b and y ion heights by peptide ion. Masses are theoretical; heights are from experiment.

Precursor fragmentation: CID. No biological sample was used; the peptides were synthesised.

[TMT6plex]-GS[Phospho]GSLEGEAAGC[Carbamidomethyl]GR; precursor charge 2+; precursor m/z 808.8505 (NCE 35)
287.192 4 b1
392.171 2 y3
449.193 8 y4
453.690 2 y9^2
454.190 7 b2
511.211 3 b3
520.230 7 y5
582.259 2 y12^2
591.267 22 y6
598.244 4 b4
665.758 2 y13^2
711.328 34 b5
720.309 8 y7
777.331 100 y8
840.370 13 b6
897.392 3 b7
906.373 10 y9
1019.457 9 y10
1026.434 12 b8
1097.471 6 b9
1106.490 4 y11
1163.511 33 y12
1168.508 10 b10
1225.530 3 b11
1330.509 1 y13
1385.561 2 b12
1442.582 5 b13

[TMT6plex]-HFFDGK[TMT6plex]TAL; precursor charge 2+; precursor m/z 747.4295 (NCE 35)
367.229 18 b1
514.298 13 b2
595.840 15 b6^2
646.364 16 b7^2
661.366 11 b3
681.882 36 b8^2
718.466 100 y5
776.393 88 b4
833.414 14 b5
980.561 27 y7
1127.630 33 y8

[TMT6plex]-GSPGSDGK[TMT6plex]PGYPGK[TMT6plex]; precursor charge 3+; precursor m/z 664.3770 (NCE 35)
374.224 7 b2
376.276 13 y1
528.298 13 b4
530.350 20 y3
572.822 27 b8^2
621.348 13 b9^2
631.387 100 y8^2
649.859 13 b10^2
730.357 47 b6
731.391 33 b11^2
732.417 7 y10^2
809.454 13 y12^2
847.488 20 y6

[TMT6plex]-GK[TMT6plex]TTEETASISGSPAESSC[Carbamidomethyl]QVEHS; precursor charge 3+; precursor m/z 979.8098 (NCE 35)
287.192 4 b1
372.151 5 y3
471.220 1 y4
488.297 5 b5^2
531.711 3 y9^2
552.819 13 b6^2
599.278 3 y5
603.343 22 b7^2
615.756 8 y11^2
638.861 29 b8^2
644.450 7 b2
659.272 7 y12^2
682.377 37 b9^2
687.783 5 y13^2
731.299 25 y14^2
738.919 17 b10^2
745.497 3 b3
759.309 11 y6
782.435 62 b11^2
787.841 13 y15^2
810.946 28 b12^2
831.357 5 y16^2
846.341 47 y7
854.462 100 b13^2
866.876 4 y17^2
917.400 24 y18^2
933.373 24 y8
938.507 11 b15^2
1003.028 8 b16^2
1046.544 17 b17^2
1062.416 9 y9
1104.630 1 b6
1133.453 3 y10
1170.075 4 b19^2
1230.505 49 y11
1234.105 16 b20^2
1283.639 7 b21^2
1317.538 8 y12
1348.160 22 b22^2
1374.559 20 y13
1461.591 41 y14
1476.831 1 b10
1620.885 3 b12
1661.707 7 y16
1707.917 7 b13

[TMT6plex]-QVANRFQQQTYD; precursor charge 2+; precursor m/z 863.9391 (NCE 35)
473.277 5 b6^2
537.306 15 b7^2
600.276 2 y9^2
601.336 25 b8^2
635.794 5 y10^2
642.377 2 b4
654.273 5 y5
665.365 48 b9^2
685.328 12 y11^2
715.889 100 b10^2
782.332 8 y6
797.420 75 b11^2
798.478 62 b5
929.400 5 y7
945.547 18 b6
1073.605 20 b7
1201.664 20 b8
1329.723 8 b9

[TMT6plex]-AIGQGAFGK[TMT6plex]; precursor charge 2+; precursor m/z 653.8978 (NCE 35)
301.207 58 b1
376.276 18 y1
414.291 40 b2
433.297 44 y2
471.313 22 b3
580.366 43 y3
599.371 49 b4
656.393 4 b5
708.424 65 y5
727.430 31 b6
836.483 15 y6
874.498 23 b7
893.504 100 y7
931.520 12 b8
1006.588 52 y8

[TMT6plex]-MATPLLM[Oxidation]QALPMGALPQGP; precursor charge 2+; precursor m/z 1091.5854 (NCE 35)
398.203 25 y4
432.248 1 b2
511.287 7 y5
533.295 3 b3
639.346 2 y7
743.432 1 b5
856.516 3 b6
867.439 92 y9
980.523 9 y10
1003.552 4 b7
1051.560 1 y11
1179.619 2 y12
1202.647 9 b9
1315.732 100 b10
1326.654 3 y13
1412.784 1 b11
1439.739 2 y14
1543.825 5 b12
1649.875 4 y16
1671.883 9 b14
1784.967 44 b15

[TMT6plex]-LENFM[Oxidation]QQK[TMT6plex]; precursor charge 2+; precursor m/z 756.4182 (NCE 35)
343.254 45 b1
376.276 67 y1
472.297 82 b2
504.334 37 y2
520.773 5 y6^2
585.295 3 y7^2
586.340 33 b3
632.393 30 y3
733.408 100 b4
779.428 12 y4
880.444 17 b5
926.497 15 y5
1008.502 18 b6
1040.540 32 y6
1136.561 30 b7
1169.582 40 y7